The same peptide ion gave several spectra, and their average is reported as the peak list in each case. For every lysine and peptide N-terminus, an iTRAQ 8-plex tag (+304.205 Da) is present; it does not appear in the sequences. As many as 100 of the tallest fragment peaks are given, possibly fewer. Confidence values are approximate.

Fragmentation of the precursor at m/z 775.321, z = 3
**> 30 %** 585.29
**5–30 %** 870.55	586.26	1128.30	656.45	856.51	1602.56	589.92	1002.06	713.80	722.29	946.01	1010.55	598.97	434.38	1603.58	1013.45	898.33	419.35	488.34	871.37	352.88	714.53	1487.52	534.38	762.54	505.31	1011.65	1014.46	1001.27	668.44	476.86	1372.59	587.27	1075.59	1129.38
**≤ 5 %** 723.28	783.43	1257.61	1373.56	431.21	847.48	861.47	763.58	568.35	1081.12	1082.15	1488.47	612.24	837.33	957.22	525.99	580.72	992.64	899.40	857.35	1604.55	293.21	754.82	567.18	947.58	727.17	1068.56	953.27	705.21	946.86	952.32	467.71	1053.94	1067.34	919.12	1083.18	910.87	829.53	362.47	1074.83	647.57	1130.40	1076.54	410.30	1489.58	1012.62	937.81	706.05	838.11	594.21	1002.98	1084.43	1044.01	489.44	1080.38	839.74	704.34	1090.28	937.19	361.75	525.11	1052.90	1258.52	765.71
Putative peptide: EAYDDDDEDDDHPGGAQR
Est. probability: 0.99
Modifications: only the fixed ones
Formula: C86[13C]7H134N27[15N]O42
Matched intensity: 65%
Order not fixed by the main ion series: G15-Q17
Interpreted peaks:
431.21 → y4
488.34 → y5
585.29 → y6
722.29 → y7
837.33 → y8
419.35 → y8(2+)
952.32 → y9
476.86 → y9(2+)
1067.34 → y10
534.38 → y10(2+)
598.97 → y11(2+)
656.45 → y12(2+)
713.80 → y13(2+)
946.01 → y17(2+)
434.38 → b1
505.31 → b2
668.44 → b3
783.43 → b4
898.33 → b5
1013.45 → b6
1128.30 → b7
1257.61 → b8
1372.59 → b9
1487.52 → b10
1602.56 → b11
870.55 → b12(2+)
1075.59 → b17(2+)
704.34 → y7-H2O
589.92 → y11-H2O(2+)
489.44 → y5 M+1
586.26 → y6 M+1
723.28 → y7 M+1
899.40 → b5 M+1
1014.46 → b6 M+1
1129.38 → b7 M+1
1258.52 → b8 M+1
1373.56 → b9 M+1
1488.47 → b10 M+1
1603.58 → b11 M+1

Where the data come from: Organism of origin: Arabidopsis thaliana. These are CID spectra. Expect fragment mass errors of up to 0.5 m/z.